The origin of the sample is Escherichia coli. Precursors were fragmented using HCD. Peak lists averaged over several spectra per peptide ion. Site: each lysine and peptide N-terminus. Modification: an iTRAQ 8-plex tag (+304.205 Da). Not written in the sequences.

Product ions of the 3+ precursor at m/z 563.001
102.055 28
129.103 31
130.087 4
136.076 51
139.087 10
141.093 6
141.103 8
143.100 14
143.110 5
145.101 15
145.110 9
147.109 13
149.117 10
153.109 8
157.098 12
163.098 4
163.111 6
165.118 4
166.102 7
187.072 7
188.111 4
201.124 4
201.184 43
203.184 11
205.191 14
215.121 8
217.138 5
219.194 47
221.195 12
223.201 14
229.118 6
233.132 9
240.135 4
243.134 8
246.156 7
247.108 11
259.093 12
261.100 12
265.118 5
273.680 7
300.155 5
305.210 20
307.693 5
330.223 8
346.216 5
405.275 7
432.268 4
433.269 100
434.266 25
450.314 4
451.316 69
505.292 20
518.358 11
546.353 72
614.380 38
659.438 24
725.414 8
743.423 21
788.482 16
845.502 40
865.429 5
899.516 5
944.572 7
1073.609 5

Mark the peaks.
b1 433.269 | b2 546.353 | y1 451.316 | imm. Y 136.076 | b5 845.502 | y2 614.380 | internal-GV-CO 129.103 | imm. E 102.055 | b1 isotope 434.266 | b3 659.438 | y3 743.423 | cleaved tag 305.210 | b4 788.482 | internal-GV 157.098 | a2 518.358 | internal-LE 243.134 | y3-H2O 725.414 | b6 944.572 | a1 405.275 | internal-EG 187.072 | internal-VE 229.118 | internal-LEG 300.155 | y5 899.516 | b7 1073.609 | y2^2+ 307.693 | internal-VE-CO 201.124

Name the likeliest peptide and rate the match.
QILEGVEYK
Estimated probability: 0.99

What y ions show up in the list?
y1, y2, y3 and y5.

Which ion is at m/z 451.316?
The identity of the m/z 451.316 peak is y1: the last residue (K), charge 1+.

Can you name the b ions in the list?
b1, b2, b3, b4, b5, b6 and b7.